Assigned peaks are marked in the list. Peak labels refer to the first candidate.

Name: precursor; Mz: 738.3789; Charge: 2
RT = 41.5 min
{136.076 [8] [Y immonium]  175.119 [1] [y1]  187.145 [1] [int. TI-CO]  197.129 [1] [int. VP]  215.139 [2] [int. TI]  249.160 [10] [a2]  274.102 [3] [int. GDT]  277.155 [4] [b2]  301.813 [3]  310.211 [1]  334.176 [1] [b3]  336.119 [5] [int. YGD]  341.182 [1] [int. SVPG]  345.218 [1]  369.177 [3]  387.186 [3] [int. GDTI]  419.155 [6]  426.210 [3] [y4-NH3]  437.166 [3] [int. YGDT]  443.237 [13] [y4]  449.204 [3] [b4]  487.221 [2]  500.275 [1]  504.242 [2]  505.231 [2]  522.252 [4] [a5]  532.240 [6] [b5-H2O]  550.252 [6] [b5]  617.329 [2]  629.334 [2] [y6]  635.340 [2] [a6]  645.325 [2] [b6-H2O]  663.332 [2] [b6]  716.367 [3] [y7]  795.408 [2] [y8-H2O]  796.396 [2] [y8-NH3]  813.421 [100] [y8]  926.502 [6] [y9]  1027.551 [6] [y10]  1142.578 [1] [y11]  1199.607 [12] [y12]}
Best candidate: IYGDTIPSSVPGNR [0.99]
Mods: none
Calculated monoisotopic mass: 1474.7416 Da
Error: +1.1 ppm
Cleavages seen: 9 of 13
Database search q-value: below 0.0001
Measured neutral mass: 1474.743 Da
Residues the ladder does not order: I1-Y2, S9-V10, P11-N13

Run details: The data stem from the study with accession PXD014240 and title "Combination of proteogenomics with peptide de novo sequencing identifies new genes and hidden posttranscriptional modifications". The origin of the sample is Sordaria macrospora. Experimental condition: strain: R19027 (wild type); genotype: wild type; genome: PRJNA391581; material: mycelium; time: 7 days; medium: BMM liquid medium; method: trypsin digestion, pH 8. Cleaved with trypsin.